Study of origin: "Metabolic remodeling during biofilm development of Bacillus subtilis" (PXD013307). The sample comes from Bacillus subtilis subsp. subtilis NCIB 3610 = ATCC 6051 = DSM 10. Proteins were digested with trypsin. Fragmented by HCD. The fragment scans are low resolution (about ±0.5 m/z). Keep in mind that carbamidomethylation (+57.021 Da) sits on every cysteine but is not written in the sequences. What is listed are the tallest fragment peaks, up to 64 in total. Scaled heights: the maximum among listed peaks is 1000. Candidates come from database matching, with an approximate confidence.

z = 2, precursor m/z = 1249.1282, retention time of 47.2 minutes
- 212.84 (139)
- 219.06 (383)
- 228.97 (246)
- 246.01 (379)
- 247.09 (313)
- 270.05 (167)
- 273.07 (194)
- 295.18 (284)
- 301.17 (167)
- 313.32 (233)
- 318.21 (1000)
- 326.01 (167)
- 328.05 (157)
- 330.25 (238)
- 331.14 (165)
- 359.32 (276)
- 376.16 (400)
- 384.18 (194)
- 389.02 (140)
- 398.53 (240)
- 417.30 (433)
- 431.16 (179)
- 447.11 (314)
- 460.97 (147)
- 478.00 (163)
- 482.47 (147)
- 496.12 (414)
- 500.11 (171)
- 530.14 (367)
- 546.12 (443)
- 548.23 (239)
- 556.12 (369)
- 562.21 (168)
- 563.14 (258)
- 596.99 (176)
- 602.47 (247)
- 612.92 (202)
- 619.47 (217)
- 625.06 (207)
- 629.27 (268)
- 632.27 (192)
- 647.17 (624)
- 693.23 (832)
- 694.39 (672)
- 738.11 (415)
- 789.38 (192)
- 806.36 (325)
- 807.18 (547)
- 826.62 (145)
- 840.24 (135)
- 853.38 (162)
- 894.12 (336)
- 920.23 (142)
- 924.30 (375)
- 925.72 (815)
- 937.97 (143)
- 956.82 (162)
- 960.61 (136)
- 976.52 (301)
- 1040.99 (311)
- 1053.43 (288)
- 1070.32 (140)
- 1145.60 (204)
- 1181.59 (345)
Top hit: AVFVETPTNPLM[+15.9949]QEADIEHIAR
Conf.: very high
Formula: C109H173N29O36S; Intensity explained: 29%; Bonds covered: 10 of 21; From protein: Cystathionine gamma-synthase/O-acetylhomoserine (thiol)-lyase (metI, O31631); Protein's organism: Bacillus subtilis; Observed mass: 2496.242 Da
Peak labels:
ion	m/z
y2-17	228.97
y2	246.01
a4	389.02
y4	496.12
b5	546.12
y5	625.06
b6-18	629.27
b6	647.17
y7	853.38
y8	924.30
y16^2+	925.72
y17^2+	976.52
y18^2+	1040.99
y9	1053.43
y10	1181.59